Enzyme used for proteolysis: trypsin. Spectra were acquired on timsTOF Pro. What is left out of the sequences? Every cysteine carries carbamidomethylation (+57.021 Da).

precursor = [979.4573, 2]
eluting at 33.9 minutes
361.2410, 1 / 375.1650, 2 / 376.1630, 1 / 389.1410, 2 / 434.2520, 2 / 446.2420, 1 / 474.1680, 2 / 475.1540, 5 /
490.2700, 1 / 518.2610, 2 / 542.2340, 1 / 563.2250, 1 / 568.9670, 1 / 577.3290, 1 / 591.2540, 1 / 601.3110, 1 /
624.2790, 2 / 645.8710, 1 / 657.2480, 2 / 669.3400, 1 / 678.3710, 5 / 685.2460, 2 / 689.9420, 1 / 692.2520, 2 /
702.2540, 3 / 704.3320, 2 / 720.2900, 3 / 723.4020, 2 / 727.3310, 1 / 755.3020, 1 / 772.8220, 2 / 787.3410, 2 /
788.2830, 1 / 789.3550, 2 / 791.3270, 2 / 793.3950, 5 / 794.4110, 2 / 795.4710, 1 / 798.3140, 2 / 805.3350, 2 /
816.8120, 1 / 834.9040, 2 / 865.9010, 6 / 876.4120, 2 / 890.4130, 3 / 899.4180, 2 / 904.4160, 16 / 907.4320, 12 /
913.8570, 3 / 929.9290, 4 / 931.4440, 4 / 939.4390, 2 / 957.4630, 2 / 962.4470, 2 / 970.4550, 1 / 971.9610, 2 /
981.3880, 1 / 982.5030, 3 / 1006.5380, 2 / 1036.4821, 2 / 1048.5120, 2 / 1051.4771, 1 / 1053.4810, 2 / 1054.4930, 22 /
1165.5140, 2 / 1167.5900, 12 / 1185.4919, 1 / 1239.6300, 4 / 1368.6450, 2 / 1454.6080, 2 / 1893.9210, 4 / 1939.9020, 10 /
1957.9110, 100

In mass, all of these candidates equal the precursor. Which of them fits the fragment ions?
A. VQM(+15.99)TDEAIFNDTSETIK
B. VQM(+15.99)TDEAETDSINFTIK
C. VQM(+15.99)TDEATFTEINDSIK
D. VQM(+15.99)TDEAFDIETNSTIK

The peptide is VQM(+15.99)TDEAIFNDTSETIK (A). Match counts for b and y ions: 16 for A, 8 for B, 7 for C and 8 for D.

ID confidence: 99%
Annotated peaks:
y3 361.2410
b3 375.1650
int AIFN 446.2420
y5 577.3290
b5 591.2540
y6 678.3710
b6 720.2900
b7-CH4SO 727.3310
b7 791.3270
y7 793.3950
y15++ 865.9010
a8 876.4120
y8-NH3 890.4130
b8 904.4160
y8 907.4320
y16++ 929.9290
prec-H2O++ 970.4550
y9-H2O 1036.4821
b9 1051.4771
y9 1054.4930
b10 1165.5140
y10 1167.5900
prec 1957.9110